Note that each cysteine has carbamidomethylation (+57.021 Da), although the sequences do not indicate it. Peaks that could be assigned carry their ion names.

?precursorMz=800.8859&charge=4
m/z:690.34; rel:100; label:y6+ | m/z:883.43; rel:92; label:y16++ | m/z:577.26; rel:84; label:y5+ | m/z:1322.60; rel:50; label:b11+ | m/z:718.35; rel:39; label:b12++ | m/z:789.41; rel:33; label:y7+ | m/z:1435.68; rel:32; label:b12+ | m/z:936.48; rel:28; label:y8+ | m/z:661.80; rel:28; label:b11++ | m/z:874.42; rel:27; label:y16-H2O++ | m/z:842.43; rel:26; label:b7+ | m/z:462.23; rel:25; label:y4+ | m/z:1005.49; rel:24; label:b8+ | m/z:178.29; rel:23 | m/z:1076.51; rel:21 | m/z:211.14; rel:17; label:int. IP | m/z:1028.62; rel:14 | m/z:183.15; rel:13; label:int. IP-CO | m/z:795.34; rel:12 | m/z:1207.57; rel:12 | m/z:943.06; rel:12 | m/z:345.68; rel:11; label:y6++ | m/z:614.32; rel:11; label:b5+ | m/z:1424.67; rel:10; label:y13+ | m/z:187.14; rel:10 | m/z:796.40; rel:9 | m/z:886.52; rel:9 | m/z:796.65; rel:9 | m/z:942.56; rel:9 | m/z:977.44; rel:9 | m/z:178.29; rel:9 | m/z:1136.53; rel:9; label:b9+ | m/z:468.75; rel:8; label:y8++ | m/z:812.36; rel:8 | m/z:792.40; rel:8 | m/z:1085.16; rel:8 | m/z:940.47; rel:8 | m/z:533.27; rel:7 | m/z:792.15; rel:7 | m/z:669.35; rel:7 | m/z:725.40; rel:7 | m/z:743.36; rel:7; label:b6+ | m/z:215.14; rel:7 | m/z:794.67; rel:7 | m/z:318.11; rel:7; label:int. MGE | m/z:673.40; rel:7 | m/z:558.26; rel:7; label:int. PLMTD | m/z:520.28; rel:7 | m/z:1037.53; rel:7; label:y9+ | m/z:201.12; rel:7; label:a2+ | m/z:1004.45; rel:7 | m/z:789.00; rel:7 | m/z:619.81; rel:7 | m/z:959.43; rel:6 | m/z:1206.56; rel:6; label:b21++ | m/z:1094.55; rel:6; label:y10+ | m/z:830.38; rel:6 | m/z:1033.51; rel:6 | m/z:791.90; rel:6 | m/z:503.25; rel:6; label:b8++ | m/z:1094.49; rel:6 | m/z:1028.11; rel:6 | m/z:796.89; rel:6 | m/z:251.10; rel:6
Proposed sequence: DIKEQEVYMGEIPLMTDNGTFVIN[Deamidated]GTER (confidence 99%)
Mods: deamidation on N24
Elemental formula: C138H218N34O49S2
Share of listed intensity explained: 70%
Bond coverage: 15 of 27
Precursor neutral mass: 3199.514 Da
Stretches of unproven order: D1-Q5, G10-E11, P13-M15, T16-N18, G25-R28

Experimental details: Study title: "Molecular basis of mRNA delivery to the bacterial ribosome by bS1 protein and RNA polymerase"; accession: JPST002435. This one is from Escherichia coli. Sample conditions: fraction: peptide SEC fraction 7. Digestion: trypsin. The spectra come from Orbitrap Fusion Lumos, and fragmentation was by HCD.